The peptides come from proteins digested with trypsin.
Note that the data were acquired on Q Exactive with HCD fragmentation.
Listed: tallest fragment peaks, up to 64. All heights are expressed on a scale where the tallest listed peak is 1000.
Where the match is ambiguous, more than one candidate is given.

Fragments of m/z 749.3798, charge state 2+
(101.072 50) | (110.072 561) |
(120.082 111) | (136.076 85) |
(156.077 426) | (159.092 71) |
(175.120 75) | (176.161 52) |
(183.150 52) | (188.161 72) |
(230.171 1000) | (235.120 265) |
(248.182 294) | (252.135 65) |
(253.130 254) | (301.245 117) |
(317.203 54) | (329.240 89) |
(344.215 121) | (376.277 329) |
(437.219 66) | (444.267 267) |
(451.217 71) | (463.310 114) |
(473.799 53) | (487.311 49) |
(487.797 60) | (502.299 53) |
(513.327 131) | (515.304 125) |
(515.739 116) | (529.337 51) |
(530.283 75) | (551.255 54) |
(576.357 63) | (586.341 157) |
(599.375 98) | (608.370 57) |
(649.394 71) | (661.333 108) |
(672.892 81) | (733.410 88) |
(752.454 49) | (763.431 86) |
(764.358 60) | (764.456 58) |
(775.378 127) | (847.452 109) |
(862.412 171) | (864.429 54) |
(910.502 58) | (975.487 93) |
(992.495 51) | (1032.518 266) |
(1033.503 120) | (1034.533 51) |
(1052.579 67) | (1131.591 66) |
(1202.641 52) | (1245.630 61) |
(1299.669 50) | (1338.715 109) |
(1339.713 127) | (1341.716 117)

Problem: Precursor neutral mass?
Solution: 1496.745 Da, obtained as 2 × (m/z − 1.00728).

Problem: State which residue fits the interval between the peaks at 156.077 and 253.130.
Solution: The interval measures 97.053 and matches proline (P), residue mass 97.053.

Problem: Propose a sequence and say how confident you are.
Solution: [+229.1629]-NWMNSLGVNPH (0.99)

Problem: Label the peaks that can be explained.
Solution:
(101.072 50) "n/a" | (110.072 561) "immonium H" |
(120.082 111) "n/a" | (136.076 85) "n/a" |
(156.077 426) "y1" | (159.092 71) "immonium W" |
(175.120 75) "n/a" | (176.161 52) "n/a" |
(183.150 52) "n/a" | (188.161 72) "n/a" |
(230.171 1000) "intact tag" | (235.120 265) "y2-H2O" |
(248.182 294) "n/a" | (252.135 65) "n/a" |
(253.130 254) "y2" | (301.245 117) "n/a" |
(317.203 54) "n/a" | (329.240 89) "n/a" |
(344.215 121) "b1" | (376.277 329) "n/a" |
(437.219 66) "n/a" | (444.267 267) "n/a" |
(451.217 71) "n/a" | (463.310 114) "n/a" |
(473.799 53) "n/a" | (487.311 49) "n/a" |
(487.797 60) "n/a" | (502.299 53) "a2" |
(513.327 131) "n/a" | (515.304 125) "n/a" |
(515.739 116) "n/a" | (529.337 51) "n/a" |
(530.283 75) "n/a" | (551.255 54) "n/a" |
(576.357 63) "n/a" | (586.341 157) "n/a" |
(599.375 98) "n/a" | (608.370 57) "n/a" |
(649.394 71) "n/a" | (661.333 108) "b3" |
(672.892 81) "n/a" | (733.410 88) "n/a" |
(752.454 49) "n/a" | (763.431 86) "n/a" |
(764.358 60) "n/a" | (764.456 58) "n/a" |
(775.378 127) "b4" | (847.452 109) "n/a" |
(862.412 171) "b5" | (864.429 54) "n/a" |
(910.502 58) "n/a" | (975.487 93) "b6" |
(992.495 51) "n/a" | (1032.518 266) "b7" |
(1033.503 120) "n/a" | (1034.533 51) "n/a" |
(1052.579 67) "n/a" | (1131.591 66) "b8" |
(1202.641 52) "n/a" | (1245.630 61) "b9" |
(1299.669 50) "n/a" | (1338.715 109) "n/a" |
(1339.713 127) "n/a" | (1341.716 117) "n/a"

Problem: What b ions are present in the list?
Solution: b1, b3, b4, b5, b6, b7, b8 and b9.